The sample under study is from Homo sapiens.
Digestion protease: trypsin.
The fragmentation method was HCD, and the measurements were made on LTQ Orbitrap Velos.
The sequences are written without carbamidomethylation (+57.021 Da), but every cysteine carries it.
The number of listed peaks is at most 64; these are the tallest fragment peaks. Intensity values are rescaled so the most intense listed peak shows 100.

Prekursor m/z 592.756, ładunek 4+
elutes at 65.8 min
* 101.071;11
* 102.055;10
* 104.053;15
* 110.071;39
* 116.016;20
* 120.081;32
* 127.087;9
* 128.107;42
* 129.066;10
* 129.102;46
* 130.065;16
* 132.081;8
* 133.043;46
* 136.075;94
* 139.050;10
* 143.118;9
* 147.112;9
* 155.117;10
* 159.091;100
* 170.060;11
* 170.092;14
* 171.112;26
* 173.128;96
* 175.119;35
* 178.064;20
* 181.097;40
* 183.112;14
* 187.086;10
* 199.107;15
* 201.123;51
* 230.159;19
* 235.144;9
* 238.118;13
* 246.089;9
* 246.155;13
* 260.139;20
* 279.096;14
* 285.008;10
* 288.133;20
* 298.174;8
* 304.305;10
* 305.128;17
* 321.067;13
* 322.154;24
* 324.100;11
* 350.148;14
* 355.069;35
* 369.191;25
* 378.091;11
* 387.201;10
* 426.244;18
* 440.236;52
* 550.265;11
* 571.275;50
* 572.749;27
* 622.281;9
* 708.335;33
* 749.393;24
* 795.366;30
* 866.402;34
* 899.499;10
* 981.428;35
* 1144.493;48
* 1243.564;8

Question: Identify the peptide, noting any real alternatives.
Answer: {"VTWYCCGPTVYDASHMGHAR": 0.99}

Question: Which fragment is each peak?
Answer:
159.091 → imm W
173.128 → a2
136.075 → imm Y
440.236 → y4
201.123 → b2
571.275 → y5
1144.493 → y10
133.043 → imm C(cam)
181.097 → int PT-H2O
110.071 → imm H
175.119 → y1
981.428 → y9
866.402 → y8
708.335 → y6
795.366 → y7
572.749 → y10++
171.112 → int PT-CO
369.191 → b3-H2O
322.154 → int WY-CO
260.139 → int TW-CO
288.133 → int TW
104.053 → imm M
199.107 → int PT
183.112 → b2-H2O
279.096 → int YD
350.148 → int WY
246.155 → y2
321.067 → int CC
550.265 → b4
378.091 → int CCG
324.100 → int YC
387.201 → b3
622.281 → y11++
298.174 → int PTV
1243.564 → y11

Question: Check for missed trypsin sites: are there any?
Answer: Count: 0.

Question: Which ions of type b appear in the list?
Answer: b2, b3 and b4.

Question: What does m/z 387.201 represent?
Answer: The ion b3 gives the peak at m/z 387.201; it corresponds to the first 3 residues (VTW), charge 1+.

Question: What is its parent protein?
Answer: Cysteine--tRNA ligase, cytoplasmic (CARS1, P49589), residues 50 to 69.